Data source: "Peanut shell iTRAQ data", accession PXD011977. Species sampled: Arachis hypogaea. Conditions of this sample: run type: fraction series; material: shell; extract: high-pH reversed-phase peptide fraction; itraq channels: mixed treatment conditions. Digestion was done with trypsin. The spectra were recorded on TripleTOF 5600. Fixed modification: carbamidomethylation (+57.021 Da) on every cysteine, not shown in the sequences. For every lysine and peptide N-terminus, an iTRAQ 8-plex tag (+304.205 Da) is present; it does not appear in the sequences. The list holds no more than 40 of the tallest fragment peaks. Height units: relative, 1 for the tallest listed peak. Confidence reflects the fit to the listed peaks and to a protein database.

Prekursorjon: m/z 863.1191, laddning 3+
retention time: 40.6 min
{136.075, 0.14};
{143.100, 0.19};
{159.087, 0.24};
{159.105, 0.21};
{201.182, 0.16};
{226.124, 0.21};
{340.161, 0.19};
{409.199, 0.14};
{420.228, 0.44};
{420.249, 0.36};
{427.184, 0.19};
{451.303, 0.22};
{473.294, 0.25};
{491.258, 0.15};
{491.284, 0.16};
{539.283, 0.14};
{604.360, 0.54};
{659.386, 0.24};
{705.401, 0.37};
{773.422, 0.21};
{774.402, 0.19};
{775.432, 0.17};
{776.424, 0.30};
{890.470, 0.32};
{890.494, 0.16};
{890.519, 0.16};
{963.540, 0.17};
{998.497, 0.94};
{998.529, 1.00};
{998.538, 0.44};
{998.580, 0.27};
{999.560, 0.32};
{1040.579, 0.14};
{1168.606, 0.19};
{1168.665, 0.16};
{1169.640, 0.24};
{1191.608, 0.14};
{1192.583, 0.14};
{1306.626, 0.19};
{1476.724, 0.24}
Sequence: N[Deamidated]AITANWDDIGIPQNSVVQAR [99%]
Mods: deamidation on N1 | Elemental formula: C105[13C]7H179N32[15N]O37 | Precursor error: +0.4 ppm | Matched intensity: 30% | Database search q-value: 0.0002 | Stretches of unproven order: N1-A2, A5-N6, W7-D8, P13-Q14, S16-R21
Ions assigned: 604.36 = b3, 998.54 = y9, 705.40 = b4, 1476.72 = b11, 659.39 = y6, 773.42 = y7, 1306.63 = b9, 340.16 = PQN internal, 1168.67 = y11, 491.28 = b2, 890.49 = b6, 491.26 = y9-NH3²⁺, 1191.61 = b8